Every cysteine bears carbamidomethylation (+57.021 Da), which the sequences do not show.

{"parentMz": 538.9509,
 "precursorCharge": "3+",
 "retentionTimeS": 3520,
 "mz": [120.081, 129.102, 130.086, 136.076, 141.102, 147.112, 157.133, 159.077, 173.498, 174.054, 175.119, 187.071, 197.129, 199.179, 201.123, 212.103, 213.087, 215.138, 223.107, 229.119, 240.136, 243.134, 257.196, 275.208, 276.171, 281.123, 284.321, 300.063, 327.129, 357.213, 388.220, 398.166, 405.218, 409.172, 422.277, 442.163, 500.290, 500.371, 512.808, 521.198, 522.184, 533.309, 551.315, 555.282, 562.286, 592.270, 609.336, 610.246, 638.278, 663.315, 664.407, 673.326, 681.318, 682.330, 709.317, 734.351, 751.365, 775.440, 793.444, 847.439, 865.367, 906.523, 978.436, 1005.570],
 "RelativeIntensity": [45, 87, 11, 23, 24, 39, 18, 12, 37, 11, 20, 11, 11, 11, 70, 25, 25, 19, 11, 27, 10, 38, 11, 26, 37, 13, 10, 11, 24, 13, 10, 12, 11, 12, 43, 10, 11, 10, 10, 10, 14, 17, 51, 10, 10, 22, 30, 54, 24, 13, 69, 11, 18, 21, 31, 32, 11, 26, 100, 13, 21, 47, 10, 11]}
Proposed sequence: (fo)-APNSPDVLEIEFKK
Confidence: 90%
Modifications: formylation on the N-terminus | Molecular formula: C73H115N17O24 | Monoisotopic mass: 1613.8301 Da | Mass error: +0.5 ppm | Intensity explained: 47% | Backbone bonds with an ion: 9 of 13 | Source protein: Argininosuccinate synthase (Ass1, P16460) | Residues: 216-229 | Taxon: Mus musculus | Residues the ladder does not order: A1-S4, P5-D6
Labelled peaks: [(120.081, "immonium F"), (129.102, "y1-H2O"), (130.086, "y1-NH3"), (147.112, "y1"), (257.196, "y2-H2O"), (275.208, "y2"), (388.220, "y6-H2O(2+)"), (398.166, "b4"), (422.277, "y3"), (533.309, "y4-H2O"), (551.315, "y4"), (609.336, "y10(2+)"), (610.246, "b6"), (664.407, "y5"), (681.318, "a7"), (709.317, "b7"), (775.440, "y6-H2O"), (793.444, "y6"), (906.523, "y7")]

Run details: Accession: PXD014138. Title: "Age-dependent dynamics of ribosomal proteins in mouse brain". Sample source (organism): Mus musculus. Recorded for this sample: strain: CD-1 IGS. The proteins were cleaved with trypsin. Instrument = Orbitrap Fusion.